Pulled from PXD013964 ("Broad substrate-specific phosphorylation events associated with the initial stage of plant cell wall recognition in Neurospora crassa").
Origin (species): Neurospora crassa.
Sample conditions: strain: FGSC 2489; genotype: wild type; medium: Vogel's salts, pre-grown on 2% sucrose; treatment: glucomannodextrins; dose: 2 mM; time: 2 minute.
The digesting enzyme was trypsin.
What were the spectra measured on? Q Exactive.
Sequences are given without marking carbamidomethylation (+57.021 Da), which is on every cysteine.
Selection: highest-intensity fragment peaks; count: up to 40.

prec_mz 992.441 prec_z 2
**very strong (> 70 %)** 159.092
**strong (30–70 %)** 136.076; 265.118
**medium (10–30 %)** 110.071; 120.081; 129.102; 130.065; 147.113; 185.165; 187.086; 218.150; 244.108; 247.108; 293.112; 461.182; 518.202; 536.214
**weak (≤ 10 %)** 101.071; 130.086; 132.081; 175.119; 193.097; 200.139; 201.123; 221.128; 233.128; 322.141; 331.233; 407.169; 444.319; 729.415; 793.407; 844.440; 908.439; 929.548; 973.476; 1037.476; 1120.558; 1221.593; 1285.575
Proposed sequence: EYWGYTFEDSM[Oxidation]DLIAK (confident)
Mods: oxidation on M11; Calculated mass: 1982.8608 Da; Source protein: Citrate synthase, mitochondrial (cit-1, P34085); Protein's organism: Neurospora crassa
Peak assignments: y1 +K 147.113 | y2 +A 218.150 | y3 +I 331.233 | y4 +L 444.319 | y7 +SM[Oxidation]D 793.407 | y8 +D 908.439 | y9 +E 1037.476 | y11 +TF 1285.575 | b2 +EY 293.112 | b4 +WG 536.214 | y1-H2O 129.102 | y1-NH3 130.086 | y2-H2O 200.139 | y2-NH3 201.123 | y7-CH4SO 729.415 | y8-CH4SO 844.440 | y9-CH4SO 973.476 | y11-CH4SO 1221.593 | b3-H2O 461.182 | b4-H2O 518.202 | a2 265.118 | int(WG) 244.108 | int(GYT) 322.141 | int(YWG) 407.169 | imm. F 120.081 | imm. Y 136.076 | imm. W 159.092